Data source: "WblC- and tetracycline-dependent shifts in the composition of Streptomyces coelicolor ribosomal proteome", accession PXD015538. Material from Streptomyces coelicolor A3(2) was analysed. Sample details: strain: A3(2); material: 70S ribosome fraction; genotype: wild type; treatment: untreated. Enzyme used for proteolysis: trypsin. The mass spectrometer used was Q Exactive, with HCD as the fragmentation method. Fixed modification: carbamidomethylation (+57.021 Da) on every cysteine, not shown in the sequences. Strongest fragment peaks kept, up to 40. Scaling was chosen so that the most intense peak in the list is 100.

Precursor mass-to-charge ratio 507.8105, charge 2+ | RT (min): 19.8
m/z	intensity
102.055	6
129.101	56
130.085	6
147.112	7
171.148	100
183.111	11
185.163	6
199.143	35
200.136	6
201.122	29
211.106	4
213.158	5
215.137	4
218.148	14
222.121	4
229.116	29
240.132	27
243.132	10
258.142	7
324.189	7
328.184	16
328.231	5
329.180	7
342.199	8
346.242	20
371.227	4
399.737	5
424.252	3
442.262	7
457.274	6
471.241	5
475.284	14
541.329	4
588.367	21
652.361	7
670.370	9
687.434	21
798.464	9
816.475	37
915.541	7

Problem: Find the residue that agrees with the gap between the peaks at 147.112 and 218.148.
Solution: Gap 71.036: alanine (A), residue mass 71.037.

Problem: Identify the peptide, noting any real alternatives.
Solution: VVEVLEKAK - high

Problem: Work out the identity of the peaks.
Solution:
a2: 171.148
y1-H2O: 129.101
y7: 816.475
b2: 199.143
y2-NH3: 201.122
VE internal: 229.116
EK-H2O internal: 240.132
y5: 588.367
y6: 687.434
y3: 346.242
b3: 328.184
y4: 475.284
y2: 218.148
LE internal: 243.132
y7-H2O: 798.464
EVL internal: 342.199
EVL-H2O internal: 324.189
EKA internal: 329.180
EK internal: 258.142
y8: 915.541
LEKA internal: 442.262
y1: 147.112
y1-NH3: 130.085
y4-H2O: 457.274
VL-CO internal: 185.163
immonium E: 102.055
y2-H2O: 200.136
EVLE internal: 471.241
VL internal: 213.158
y7-H2O++: 399.737
y3-H2O: 328.231
LEK internal: 371.227
VE-H2O internal: 211.106
LE-CO internal: 215.137

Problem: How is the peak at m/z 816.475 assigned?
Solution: Peak at m/z 816.475, assigned y7: the last 7 residues (EVLEKAK), charge 1+.

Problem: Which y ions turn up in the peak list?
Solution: y1, y2, y3, y4, y5, y6, y7 and y8.

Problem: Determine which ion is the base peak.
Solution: The ion observed at m/z 171.148 is a2. It represents the first 2 residues (VV), charge 1+, minus CO.

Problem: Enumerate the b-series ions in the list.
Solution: b2 and b3.